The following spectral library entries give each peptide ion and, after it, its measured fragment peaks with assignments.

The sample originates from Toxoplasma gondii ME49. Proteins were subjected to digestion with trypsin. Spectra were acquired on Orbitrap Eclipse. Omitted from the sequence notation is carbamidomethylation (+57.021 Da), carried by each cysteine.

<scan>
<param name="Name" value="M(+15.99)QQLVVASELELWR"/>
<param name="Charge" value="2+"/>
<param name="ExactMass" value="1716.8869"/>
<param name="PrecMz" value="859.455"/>
<Mz>101.07 120.08 129.10 130.09 136.08 147.11 165.07 175.12 181.50 186.09 212.10 221.13 259.08 269.12 276.10 340.16 341.15 394.17 404.16 412.18 453.24 483.23 517.25 553.27 615.27 616.31 763.38 807.05 845.44 850.46 862.45 867.41 876.41 932.48 1003.52 1024.59 1047.54 1071.52 1087.50 1102.59 1118.56 1132.50 1146.64 1147.65 1153.62 1201.66 1218.69 1229.54 1288.68 1289.72 1314.75 1442.81 1469.76</Mz>
<intensity>50 100 71 48 226 66 101 120 264 59 80 92 95 73 212 88 104 86 349 164 76 78 276 97 121 141 134 65 77 123 137 85 68 299 657 77 186 91 80 1000 165 109 230 404 71 711 135 219 84 169 453 305 95</intensity>
<label>"Q immonium" "" "" "" "" "" "" "y1" "" "" "b2-CH4SO" "" "b2-NH3" "" "b2" "b3-CH4SO" "" "" "b3" "" "b4-CH4SO" "" "b4" "" "" "b5" "" "" "" "" "" "" "" "y7" "y8" "" "" "" "" "y9" "" "" "" "" "" "y10" "" "" "" "" "y11" "y12" ""</label>
</scan>
Reliability: firm

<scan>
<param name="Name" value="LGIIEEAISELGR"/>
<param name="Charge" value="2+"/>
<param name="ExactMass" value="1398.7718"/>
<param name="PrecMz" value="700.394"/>
<Mz>92.11 102.05 110.07 110.45 112.09 115.09 120.08 129.10 134.14 136.08 137.44 171.11 181.52 183.08 185.16 199.18 200.10 211.67 212.14 227.10 230.11 232.14 239.17 243.13 251.12 255.14 256.20 272.17 283.14 284.20 300.16 301.15 311.89 318.18 345.22 366.18 369.29 372.17 397.28 400.23 411.19 413.24 429.21 474.27 561.30 601.25 613.31 655.36 656.35 658.36 665.34 674.38 682.35 683.35 726.40 745.42 774.39 790.43 856.46 874.46 944.50 985.49 1003.50 1116.59 1187.62 1229.67 1286.70</Mz>
<intensity>13 19 26 15 15 18 76 44 20 37 19 48 91 30 36 55 161 24 29 24 47 39 48 89 24 283 26 108 43 320 35 60 25 36 61 29 61 38 33 49 32 69 35 42 231 34 51 36 93 29 48 264 71 88 49 360 39 39 29 511 94 102 1000 509 102 42 77</intensity>
<label>"" "E immonium" "" "" "R-NH3 immonium" "" "" "" "" "" "" "b2" "" "" "" "" "" "" "" "" "" "y2" "" "int IE" "" "" "a3" "" "" "b3" "" "" "" "" "y3" "" "a4" "int IEE" "b4" "" "" "int GIIE" "" "y4" "y5" "" "" "" "" "" "" "y6" "" "" "b7" "y7" "" "" "y8-H2O" "y8" "" "y9-H2O" "y9" "y10" "" "y11" "y12"</label>
</scan>
Reliability: firm

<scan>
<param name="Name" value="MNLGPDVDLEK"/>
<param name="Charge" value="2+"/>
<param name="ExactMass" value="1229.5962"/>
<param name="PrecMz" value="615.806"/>
<Mz>86.10 91.46 95.85 102.06 104.05 110.07 110.82 120.08 129.10 136.08 142.97 147.11 173.13 175.12 181.52 183.15 193.10 200.14 201.07 215.14 246.09 246.15 249.10 254.96 311.17 314.16 359.18 408.21 504.27 603.33 617.87 723.91 759.42 773.86 815.42 816.45 872.44 985.52 1063.60</Mz>
<intensity>195 46 36 51 252 125 48 126 130 100 56 143 83 180 147 66 105 115 108 78 561 74 77 70 85 72 143 108 117 133 1000 334 90 96 424 208 745 396 87</intensity>
<label>"L/I immonium" "" "" "E immonium" "M immonium" "" "" "" "y1-H2O" "" "" "y1" "" "" "" "" "" "" "" "" "b2" "" "" "" "" "" "b3" "y7^2" "y4" "y5" "" "" "" "" "y7" "" "y8" "y9" ""</label>
</scan>
Reliability: firm

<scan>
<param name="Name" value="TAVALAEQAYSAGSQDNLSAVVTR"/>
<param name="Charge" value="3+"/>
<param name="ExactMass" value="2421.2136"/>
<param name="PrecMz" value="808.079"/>
<Mz>110.07 120.08 129.10 136.08 143.12 145.10 147.11 169.10 171.11 173.09 175.12 181.52 185.09 185.13 199.18 201.12 216.10 217.14 227.14 229.12 242.15 249.29 272.16 276.17 283.14 307.15 311.13 325.19 329.15 343.20 357.14 375.24 382.60 383.23 395.19 413.21 419.24 456.29 474.30 509.31 512.27 527.33 537.24 544.27 545.34 578.26 585.32 632.37 641.38 647.32 656.37 692.39 728.41 744.38 745.46 749.40 755.85 756.37 764.35 766.40 770.37 776.39 778.37 790.38 791.39 799.39 813.42 825.46 855.46 859.50 914.47 919.43 931.41 972.53 974.53 1044.53 1069.50 1070.55 1071.54 1086.57 1087.54 1102.58 1154.55 1172.59 1185.64 1189.61 1190.62 1229.61 1246.63 1317.68 1318.66 1387.70 1388.68 1404.71 1405.69 1528.72 1568.77</Mz>
<intensity>33 86 93 204 40 100 39 51 116 199 197 90 74 40 42 119 87 42 52 104 72 44 194 128 69 54 57 101 80 181 92 193 50 54 100 163 84 186 165 79 108 146 76 50 139 45 46 649 78 100 64 50 66 82 163 58 58 70 118 58 56 106 64 61 65 78 60 1000 202 195 115 71 54 272 340 59 54 82 88 686 68 146 62 74 104 86 89 103 255 115 84 78 69 116 145 66 71</intensity>
<label>"" "" "" "Y immonium" "int AV-CO" "a2" "" "" "int AV" "b2" "y1" "" "" "int AL" "" "int LS" "int SQ" "" "" "" "int AVA" "" "b3" "y2" "" "" "int AEQ-H2O" "b4-H2O" "int AEQ" "b4" "" "y3" "" "" "" "" "" "y4-H2O" "y4" "b6-H2O" "" "b6" "" "" "y5" "" "" "y6" "" "" "" "" "" "" "y7" "" "" "" "" "" "" "" "" "" "" "" "" "" "b9" "y8" "" "" "" "" "y9" "" "" "" "" "" "b11-H2O" "y10" "" "y11-NH3" "" "y11" "y11 13C" "y12-NH3" "y12" "y13" "" "" "" "y14" "" "" ""</label>
</scan>
Reliability: firm